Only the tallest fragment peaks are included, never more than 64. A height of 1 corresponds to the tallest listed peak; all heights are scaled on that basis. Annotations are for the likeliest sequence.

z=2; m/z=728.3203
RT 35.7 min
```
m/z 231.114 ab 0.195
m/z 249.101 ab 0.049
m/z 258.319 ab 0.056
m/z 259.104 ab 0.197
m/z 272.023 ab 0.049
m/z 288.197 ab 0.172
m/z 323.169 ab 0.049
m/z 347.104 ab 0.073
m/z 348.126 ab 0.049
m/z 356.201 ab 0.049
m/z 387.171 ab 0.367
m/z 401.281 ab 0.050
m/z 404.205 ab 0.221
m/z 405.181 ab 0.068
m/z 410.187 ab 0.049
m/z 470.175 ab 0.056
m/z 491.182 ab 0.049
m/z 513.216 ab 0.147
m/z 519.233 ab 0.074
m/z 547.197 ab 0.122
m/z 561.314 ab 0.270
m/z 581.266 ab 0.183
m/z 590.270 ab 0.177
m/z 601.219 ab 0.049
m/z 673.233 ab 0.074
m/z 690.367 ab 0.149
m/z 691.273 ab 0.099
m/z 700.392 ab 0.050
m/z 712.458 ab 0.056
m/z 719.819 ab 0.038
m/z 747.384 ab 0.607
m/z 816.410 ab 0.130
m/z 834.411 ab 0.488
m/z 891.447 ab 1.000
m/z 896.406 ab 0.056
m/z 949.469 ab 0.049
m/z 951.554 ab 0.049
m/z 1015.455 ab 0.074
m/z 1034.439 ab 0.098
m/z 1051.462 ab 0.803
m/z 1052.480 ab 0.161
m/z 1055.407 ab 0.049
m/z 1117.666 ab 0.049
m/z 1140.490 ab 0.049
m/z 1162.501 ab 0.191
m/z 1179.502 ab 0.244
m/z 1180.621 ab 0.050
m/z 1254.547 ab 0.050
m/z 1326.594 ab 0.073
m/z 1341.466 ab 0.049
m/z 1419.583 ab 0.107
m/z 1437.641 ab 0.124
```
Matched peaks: y3 +ILR (401.281); y4 +C[+57.0215] (561.314); y5 +E (690.367); y6 +G (747.384); y7 +S (834.411); y8 +G (891.447); y9 +C[+57.0215] (1051.462); y10 +Q (1179.502); y10^2 (590.270); y11 +F (1326.594); b3 +EFQ (405.181); y7-H2O (816.410); y9-NH3 (1034.439); y10-NH3 (1162.501); y10-H2O^2 (581.266); b2-H2O (259.104); b3-H2O (387.171); b4-H2O (547.197); precursor-NH3^2 (719.819); int. GEC[+57.0215] (347.104)
Candidate: EFQC[+57.0215]GSGEC[+57.0215]ILR
Confidence: firm, 99%
Lower-ranked matches: none
Modifications: carbamidomethylation on C4 and carbamidomethylation on C9
Formula: C59H94N18O21S2
Precursor error: -1.5 ppm
Explained intensity: 68%
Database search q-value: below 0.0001
Protein match: Low-density lipoprotein receptor-related protein 2 (Lrp2, A2ARV4)
Residues: 187-198
Neutral mass: 1454.626 Da

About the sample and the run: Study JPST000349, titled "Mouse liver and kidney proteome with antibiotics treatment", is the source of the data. The sample was obtained from Mus musculus. Liver and kidney membrane fractions (crude and plasma membrane), digested and analysed on a TripleTOF 5600 in information-dependent acquisition mode. Digest: trypsin. Source instrument: TripleTOF 5600.